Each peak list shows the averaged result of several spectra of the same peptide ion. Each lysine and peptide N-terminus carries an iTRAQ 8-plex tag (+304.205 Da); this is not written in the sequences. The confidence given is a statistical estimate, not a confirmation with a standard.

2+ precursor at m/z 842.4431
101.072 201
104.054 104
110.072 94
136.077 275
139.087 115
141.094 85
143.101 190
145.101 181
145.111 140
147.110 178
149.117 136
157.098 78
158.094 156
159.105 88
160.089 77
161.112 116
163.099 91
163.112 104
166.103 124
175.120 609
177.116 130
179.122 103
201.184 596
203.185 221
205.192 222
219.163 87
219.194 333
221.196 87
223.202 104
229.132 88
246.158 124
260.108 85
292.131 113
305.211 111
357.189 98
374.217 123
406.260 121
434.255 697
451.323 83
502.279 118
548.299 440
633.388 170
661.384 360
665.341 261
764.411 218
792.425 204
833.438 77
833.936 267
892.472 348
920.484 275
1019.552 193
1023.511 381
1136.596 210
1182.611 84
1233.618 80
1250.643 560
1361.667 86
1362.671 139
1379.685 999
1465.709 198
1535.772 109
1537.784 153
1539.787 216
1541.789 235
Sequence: ENLMQVYQQAR, secure, 99%
Modified residues: only the fixed ones | Elemental formula: C65[13C]7H118N21[15N]O22S | Theoretical neutral mass: 1682.8717 Da | Matched intensity: 55% | Residues the ladder does not order: none
Ion assignments: 434.255 -> b1 | 175.120 -> y1 | 1250.643 -> y10 | 548.299 -> b2 | 1023.511 -> y8 | 661.384 -> b3 | 892.472 -> y7 | 920.484 -> b5 | 136.077 -> imm Y | 833.936 -> prec-NH3++ | 665.341 -> y5 | 764.411 -> y6 | 1136.596 -> y9 | 792.425 -> b4 | 101.072 -> imm Q | 1019.552 -> b6 | 633.388 -> a3 | 158.094 -> y1-NH3 | 246.158 -> y2 | 374.217 -> y3 | 406.260 -> a1 | 502.279 -> y4 | 292.131 -> internal-YQ | 305.211 -> whole tag | 104.054 -> imm M | 357.189 -> y3-NH3 | 229.132 -> y2-NH3 | 260.108 -> internal-MQ | 1182.611 -> b7 | 1233.618 -> y10-NH3 | 833.438 -> prec-H2O++

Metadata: The sample was taken from Escherichia coli. Peptides were fragmented with HCD.